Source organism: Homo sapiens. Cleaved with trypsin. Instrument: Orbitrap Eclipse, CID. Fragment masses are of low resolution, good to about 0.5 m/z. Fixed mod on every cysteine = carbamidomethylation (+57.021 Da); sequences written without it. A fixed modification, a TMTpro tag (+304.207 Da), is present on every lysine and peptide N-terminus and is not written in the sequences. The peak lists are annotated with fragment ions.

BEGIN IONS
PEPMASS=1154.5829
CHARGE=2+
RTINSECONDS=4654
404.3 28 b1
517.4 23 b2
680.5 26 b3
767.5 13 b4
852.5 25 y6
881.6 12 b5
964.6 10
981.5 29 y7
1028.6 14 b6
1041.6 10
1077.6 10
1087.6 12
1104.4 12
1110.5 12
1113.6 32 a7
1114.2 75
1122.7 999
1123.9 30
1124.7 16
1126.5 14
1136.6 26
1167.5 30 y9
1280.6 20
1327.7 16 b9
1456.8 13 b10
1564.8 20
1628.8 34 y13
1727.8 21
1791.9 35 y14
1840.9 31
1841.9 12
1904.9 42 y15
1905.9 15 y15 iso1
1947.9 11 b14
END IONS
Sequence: VLYSNM[+15.9949]LGEENTYLWR - 99%
Mass error: -0.8 ppm; Share of listed intensity explained: 23%; Protein match: Solute carrier family 25 member 3 (SLC25A3, Q00325); Species: Homo sapiens; Neutral mass: 2307.151 Da; Residues the ladder does not order: G8-E9, N11-L14, W15-R16